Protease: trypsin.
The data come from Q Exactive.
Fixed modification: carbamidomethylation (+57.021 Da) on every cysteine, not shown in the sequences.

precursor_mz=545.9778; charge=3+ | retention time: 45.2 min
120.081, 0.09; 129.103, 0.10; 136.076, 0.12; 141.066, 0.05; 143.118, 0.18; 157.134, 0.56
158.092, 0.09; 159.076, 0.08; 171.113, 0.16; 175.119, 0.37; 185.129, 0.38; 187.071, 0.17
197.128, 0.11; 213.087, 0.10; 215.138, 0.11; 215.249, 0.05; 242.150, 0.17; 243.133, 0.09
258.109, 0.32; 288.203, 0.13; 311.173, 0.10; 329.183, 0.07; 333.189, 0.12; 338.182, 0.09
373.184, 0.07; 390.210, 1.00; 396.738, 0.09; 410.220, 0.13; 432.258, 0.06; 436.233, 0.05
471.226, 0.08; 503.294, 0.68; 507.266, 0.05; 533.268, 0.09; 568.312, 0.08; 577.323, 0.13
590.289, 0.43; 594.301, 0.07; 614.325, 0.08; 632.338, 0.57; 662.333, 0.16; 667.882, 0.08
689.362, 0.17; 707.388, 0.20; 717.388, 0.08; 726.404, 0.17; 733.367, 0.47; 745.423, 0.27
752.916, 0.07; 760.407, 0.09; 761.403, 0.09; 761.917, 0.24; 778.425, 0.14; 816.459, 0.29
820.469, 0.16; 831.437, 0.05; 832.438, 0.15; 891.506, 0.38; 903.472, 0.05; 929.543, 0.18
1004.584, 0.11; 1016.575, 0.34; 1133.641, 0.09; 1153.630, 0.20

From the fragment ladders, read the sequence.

A neutral mass of 1634.912 Da follows from the precursor at m/z 545.9778 with charge 3+.

y series, reading in from the C-terminus, initial value water plus a proton (19.018):
y1 175.119: +156.101 = R
y3 333.189: +158.070 = a gap that fits A + S, or G + T (order open)
y4 390.210: +57.021 = G
y5 503.294: +113.084 = L/I
y6 632.338: +129.044 = E
y7 745.423: +113.085 = L/I
y8 816.459: +71.036 = A
y9 929.543: +113.084 = L/I
y10 1016.575: +87.032 = S
y11 1153.630: +137.055 = H
Difference between MH+ and the last y ion: 482.29 = an open gap

The b ladder begins at 1.007 (a proton) and is read from the N-terminus:
b2 185.129: +184.122 = a gap that fits A + L/I (order open)
b3 242.150: +57.021 = G
b? 707.388: +465.238 = an open gap
b? 820.469: +113.081 = L/I
b? 891.506: +71.037 = A
b? 1004.584: +113.078 = L/I
b? 1133.641: +129.057 = E

Across the two ladders, b 242.150 to the complement of y 1153.630: 241.15 = a gap that fits L/I + Q (order open)

Putting the steps together: {184.122}G{241.15}HSLALELG{158.070}R. This is not a full sequence. Leu and Ile weigh the same, so both are written L.

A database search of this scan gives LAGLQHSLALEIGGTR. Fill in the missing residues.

- LA: calculated 184.121, observed 184.122
- LQ: calculated 241.143, observed 241.15
- GT: calculated 158.069, observed 158.070
Its calculated mass is 1634.910 Da, and the precursor gives 1634.912.

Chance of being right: 0.99
Explained peaks:
141.066,internal GT-18
143.118,internal GL-28
157.134,a2
158.092,y1-17
159.076,internal GT
171.113,internal GL
175.119,y1
185.129,b2
215.138,internal LE-28
242.150,b3
243.133,internal LE
329.183,internal IGGT
333.189,y3
338.182,internal HSL
373.184,y4-17
390.210,y4
436.233,internal GLQH
503.294,y5
568.312,y11-18(2+)
577.323,y11(2+)
614.325,y6-18
632.338,y6
707.388,b7
726.404,y14(2+)
745.423,y7
752.916,y15-18(2+)
761.917,y15(2+)
816.459,y8
820.469,b8
891.506,b9
929.543,y9
1004.584,b10
1016.575,y10
1133.641,b11
1153.630,y11
Probable co-eluting peptide: QAFKDIVAAVGGETAR (3+), giving y5 533.268, y6 590.289, y7 689.362, y9 831.437